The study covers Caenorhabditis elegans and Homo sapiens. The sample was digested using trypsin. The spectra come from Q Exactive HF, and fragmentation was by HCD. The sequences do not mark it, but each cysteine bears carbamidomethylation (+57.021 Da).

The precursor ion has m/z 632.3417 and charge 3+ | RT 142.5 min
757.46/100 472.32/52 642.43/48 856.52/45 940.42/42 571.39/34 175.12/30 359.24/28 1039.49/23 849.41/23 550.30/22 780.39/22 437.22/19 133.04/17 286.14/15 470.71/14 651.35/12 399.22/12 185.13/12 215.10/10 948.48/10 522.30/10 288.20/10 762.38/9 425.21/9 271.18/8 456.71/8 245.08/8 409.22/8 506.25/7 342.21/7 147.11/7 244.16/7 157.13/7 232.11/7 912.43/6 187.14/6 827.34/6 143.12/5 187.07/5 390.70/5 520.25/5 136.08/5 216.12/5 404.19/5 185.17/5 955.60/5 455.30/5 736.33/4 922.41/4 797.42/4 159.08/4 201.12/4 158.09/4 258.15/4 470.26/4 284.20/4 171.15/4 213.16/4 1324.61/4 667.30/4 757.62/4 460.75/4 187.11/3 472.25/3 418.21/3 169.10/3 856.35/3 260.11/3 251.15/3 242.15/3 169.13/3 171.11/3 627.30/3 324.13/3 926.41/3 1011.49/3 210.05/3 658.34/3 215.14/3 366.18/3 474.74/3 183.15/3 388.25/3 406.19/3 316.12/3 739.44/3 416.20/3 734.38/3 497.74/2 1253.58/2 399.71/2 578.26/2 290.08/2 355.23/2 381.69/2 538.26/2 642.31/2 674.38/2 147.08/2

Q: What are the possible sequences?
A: LADHITECVVDAVLAIR
Reliability: 0.99

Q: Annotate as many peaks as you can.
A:
133.04 immonium C(cam)
143.12 internal-AV-CO
157.13 a2
158.09 y1-NH3
159.08 internal-AD-CO
171.11 internal-AV
175.12 y1
185.13 b2
185.17 internal-VL-CO
187.07 internal-AD
187.11 internal-VD-CO
187.14 internal-IT-CO
213.16 internal-VL
215.10 internal-VD
215.14 internal-IT
232.11 internal-CV-CO
251.15 internal-HI
260.11 internal-CV
271.18 y2-NH3
284.20 internal-AVL
286.14 internal-VDA
288.20 y2
290.08 internal-EC
324.13 internal-ADH
342.21 y3-NH3
355.23 internal-AVLA
359.24 y3
366.18 internal-DHI
381.69 b7-H2O++
390.70 b7++
409.22 a4
437.22 b4
455.30 y4-NH3
470.71 b8++
472.32 y4
520.25 b9++
522.30 a5
550.30 b5
571.39 y5
627.30 b11++
642.43 y6
651.35 b6
757.46 y7
762.38 b7-H2O
780.39 b7
856.52 y8
912.43 a8
922.41 b8-H2O
940.42 b8
955.60 y9
1011.49 a9
1039.49 b9
1253.58 b11
1324.61 b12

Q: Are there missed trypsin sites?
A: Missed cleavages: none.

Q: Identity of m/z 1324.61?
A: m/z 1324.61: b12, the first 12 residues (LADHITECVVDA), charge 1+.

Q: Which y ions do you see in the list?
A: y1, y2, y3, y4, y5, y6, y7, y8 and y9.